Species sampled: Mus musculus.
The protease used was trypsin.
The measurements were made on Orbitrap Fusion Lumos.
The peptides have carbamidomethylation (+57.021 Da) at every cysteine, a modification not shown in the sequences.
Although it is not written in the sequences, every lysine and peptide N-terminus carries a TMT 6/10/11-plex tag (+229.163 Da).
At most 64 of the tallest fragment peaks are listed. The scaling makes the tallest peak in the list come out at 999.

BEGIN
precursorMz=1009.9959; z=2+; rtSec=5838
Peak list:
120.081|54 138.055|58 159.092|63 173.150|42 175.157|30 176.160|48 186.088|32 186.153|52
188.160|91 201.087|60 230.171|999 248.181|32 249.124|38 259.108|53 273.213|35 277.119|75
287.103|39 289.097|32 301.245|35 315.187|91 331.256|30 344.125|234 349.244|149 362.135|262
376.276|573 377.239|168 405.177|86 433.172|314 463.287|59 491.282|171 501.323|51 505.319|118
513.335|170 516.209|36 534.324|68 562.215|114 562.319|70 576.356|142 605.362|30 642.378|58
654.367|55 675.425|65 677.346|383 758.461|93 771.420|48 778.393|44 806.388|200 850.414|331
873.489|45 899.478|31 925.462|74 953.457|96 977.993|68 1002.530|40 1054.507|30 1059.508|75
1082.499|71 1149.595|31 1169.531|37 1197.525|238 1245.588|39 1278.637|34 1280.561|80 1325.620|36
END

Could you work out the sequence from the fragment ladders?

The precursor m/z of 1009.9959 at charge 2+ translates to a neutral mass of 2017.977 Da.

Reading the y ions from the C-terminus, with water plus a proton (19.018) as the start:
y1 376.276: +357.258 = K(+229.16)
y2 505.319: +129.043 = E
y3 576.356: +71.037 = A
y4 675.425: +99.069 = V
Gap between the last y ion and the whole peptide (MH+): 1343.56 = an unassigned stretch

b ladder, starting at 1.007 for a proton, read from the N-terminus:
b1 377.239: +376.232 = F with the terminal +229.16
b2 491.282: +114.043 = N
b3 562.319: +71.037 = A
b4 677.346: +115.027 = D
b5 806.388: +129.042 = E
b6 953.457: +147.069 = F
b7 1082.499: +129.042 = E
b8 1197.525: +115.026 = D

Between the cleavages of b 1197.525 and y 675.425, by the precursor mass: 147.04 = M(+15.99)

matched_peptide = FNADEFEDM(+15.99)VAEK; calculated_mass = 2017.971 Da.

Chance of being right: 99%
Ions assigned: 376.276 y1, 505.319 y2, 576.356 y3, 675.425 y4, 377.239 b1, 491.282 b2, 562.319 b3, 677.346 b4, 806.388 b5, 953.457 b6, 1082.499 b7, 1197.525 b8, 758.461 y5-CH4SO, 873.489 y6-CH4SO, 1002.530 y7-CH4SO, 1149.595 y8-CH4SO, 1278.637 y9-CH4SO, 1325.620 y9-NH3, 1280.561 b9-CH4SO, 349.244 a1, 463.287 a2, 534.324 a3, 778.393 a5, 925.462 a6, 1054.507 a7, 1169.531 a8, 977.993 precursor-CH4SO²⁺, 362.135 internal DM(+15.99)V, 433.172 internal DM(+15.99)VA, 120.081 imm. F, 230.171 intact tag